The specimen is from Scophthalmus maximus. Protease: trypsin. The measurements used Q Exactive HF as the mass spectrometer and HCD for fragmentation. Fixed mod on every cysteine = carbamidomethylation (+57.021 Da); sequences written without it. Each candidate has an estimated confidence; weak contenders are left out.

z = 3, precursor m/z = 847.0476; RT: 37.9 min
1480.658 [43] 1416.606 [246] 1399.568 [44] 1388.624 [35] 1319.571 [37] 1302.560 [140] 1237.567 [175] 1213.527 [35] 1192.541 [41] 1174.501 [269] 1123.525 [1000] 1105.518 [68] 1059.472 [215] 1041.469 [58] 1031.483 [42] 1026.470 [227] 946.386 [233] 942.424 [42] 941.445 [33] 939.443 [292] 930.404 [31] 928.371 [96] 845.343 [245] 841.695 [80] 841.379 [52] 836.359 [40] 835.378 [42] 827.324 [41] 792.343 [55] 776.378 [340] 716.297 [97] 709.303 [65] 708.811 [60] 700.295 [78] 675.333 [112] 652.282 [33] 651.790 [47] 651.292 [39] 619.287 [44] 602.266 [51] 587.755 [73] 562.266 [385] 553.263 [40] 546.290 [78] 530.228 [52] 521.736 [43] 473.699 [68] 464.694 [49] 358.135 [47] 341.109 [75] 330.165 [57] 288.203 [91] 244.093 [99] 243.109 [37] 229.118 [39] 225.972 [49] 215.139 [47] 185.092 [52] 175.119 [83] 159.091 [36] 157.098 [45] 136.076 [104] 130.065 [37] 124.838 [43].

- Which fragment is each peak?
  1123.525 = y9 | 562.266 = y9(2+) | 776.378 = y6 | 939.443 = y7 | 1174.501 = b9 | 1416.606 = b11 | 845.343 = b6 | 946.386 = b7 | 1026.470 = y8 | 1059.472 = b8 | 1237.567 = y10 | 1302.560 = b10 | 675.333 = y5 | 136.076 = imm Y | 244.093 = internal DQ | 716.297 = b5 | 928.371 = b7-H2O | 288.203 = y2 | 175.119 = y1 | 700.295 = b11-NH3(2+) | 546.290 = y4 | 587.755 = b9(2+) | 473.699 = b7(2+) | 1105.518 = y9-H2O | 708.811 = b11(2+) | 1041.469 = b8-H2O | 330.165 = internal TLD | 792.343 = b13-NH3(2+) | 185.092 = internal PS | 841.379 = precursor-NH3(3+) | 530.228 = b4 | 464.694 = b7-H2O(2+) | 215.139 = internal TL | 651.790 = b10(2+) | 358.135 = internal DQN | 157.098 = internal PS-CO | 1399.568 = b11-NH3 | 619.287 = y10(2+) | 1480.658 = y12 | 1031.483 = a8 | 827.324 = b6-H2O | 553.263 = y9-H2O(2+) | 229.118 = internal LD | 243.109 = internal QN | 159.091 = imm W

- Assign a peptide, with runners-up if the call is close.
  ERDEWETLDQNPSYTEEELR
Certainty: 0.99

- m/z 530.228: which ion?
  At m/z 530.228: b4, corresponding to the first 4 residues (ERDE), charge 1+.

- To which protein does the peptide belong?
  Putative nucleobindin-2-like (SMAX5B_018846, A0A2U9BUF3), residues 387 to 406; it is shared, with other genes numbering 2.